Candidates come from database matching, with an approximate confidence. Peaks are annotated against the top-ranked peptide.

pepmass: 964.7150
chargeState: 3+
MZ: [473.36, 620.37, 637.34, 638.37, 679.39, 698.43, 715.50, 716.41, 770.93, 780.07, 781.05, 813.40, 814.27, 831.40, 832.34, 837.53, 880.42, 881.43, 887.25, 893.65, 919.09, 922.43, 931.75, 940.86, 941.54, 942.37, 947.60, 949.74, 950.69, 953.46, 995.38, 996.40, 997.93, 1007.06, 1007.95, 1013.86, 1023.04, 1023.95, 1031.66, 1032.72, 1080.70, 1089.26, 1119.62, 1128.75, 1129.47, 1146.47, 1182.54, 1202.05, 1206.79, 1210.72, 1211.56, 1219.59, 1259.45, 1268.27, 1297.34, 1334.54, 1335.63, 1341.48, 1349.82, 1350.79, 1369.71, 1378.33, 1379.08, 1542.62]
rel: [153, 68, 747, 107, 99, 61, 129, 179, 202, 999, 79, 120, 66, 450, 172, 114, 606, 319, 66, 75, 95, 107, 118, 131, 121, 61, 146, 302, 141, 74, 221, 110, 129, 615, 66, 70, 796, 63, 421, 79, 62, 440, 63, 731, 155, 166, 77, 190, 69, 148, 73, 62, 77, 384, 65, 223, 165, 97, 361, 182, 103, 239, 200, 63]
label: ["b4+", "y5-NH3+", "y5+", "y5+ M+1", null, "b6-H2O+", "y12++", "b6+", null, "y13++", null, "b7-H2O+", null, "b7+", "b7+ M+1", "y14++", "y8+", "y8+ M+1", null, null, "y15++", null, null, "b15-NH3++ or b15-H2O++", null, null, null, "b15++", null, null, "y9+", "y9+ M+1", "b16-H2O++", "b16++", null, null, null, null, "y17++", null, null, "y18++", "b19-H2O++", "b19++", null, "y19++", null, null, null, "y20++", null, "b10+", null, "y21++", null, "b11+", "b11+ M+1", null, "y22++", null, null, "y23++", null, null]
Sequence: HGYDQDDQPYDERYDDGADAYNNR (0.99)
Molecular formula: C120H162N36O49
Calculated mass: 2891.1291 Da
Backbone bonds with an ion: 14 of 23
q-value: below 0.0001
Order not fixed by the main ion series: Q8-P9, R13-D15, G17-D19, A20-R24

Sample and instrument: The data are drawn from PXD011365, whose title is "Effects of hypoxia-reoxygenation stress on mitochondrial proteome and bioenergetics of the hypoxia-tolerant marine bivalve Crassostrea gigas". This sample is of Magallana gigas origin. Conditions of this sample: material: gill mitochondria; extract: phosphoprotein-enriched mitochondrial proteins. The protease used was trypsin. Fragments were measured at unit resolution, so match them within 0.5 m/z.